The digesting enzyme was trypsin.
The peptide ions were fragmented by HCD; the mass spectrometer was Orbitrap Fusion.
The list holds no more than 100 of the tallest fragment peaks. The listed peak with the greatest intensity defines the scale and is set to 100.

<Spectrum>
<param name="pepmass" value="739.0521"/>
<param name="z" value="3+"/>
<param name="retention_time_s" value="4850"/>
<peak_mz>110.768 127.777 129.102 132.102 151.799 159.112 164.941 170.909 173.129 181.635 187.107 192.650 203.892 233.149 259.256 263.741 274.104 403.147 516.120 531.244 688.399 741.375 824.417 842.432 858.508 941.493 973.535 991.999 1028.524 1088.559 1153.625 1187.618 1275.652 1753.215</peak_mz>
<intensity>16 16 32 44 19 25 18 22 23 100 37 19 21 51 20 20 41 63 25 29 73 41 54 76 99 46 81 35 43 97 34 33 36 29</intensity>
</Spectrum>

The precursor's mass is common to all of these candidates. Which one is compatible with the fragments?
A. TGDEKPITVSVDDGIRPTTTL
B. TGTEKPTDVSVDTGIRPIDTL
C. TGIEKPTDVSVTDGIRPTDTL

TGDEKPITVSVDDGIRPTTTL, listed as A. The counts of b and y ions that match are 15 for A, 3 for B and 8 for C.

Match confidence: very high, 99%
Peak labels:
mz,ion
132.102,y1
233.149,y2
688.399,y6
858.508,y8
973.535,y9
1088.559,y10
1187.618,y11
274.104,b3
403.147,b4
531.244,b5
741.375,b7
842.432,b8
941.493,b9
1028.524,b10
991.999,b19++
824.417,b8-H2O
159.112,internal-VS-CO
187.107,internal-VS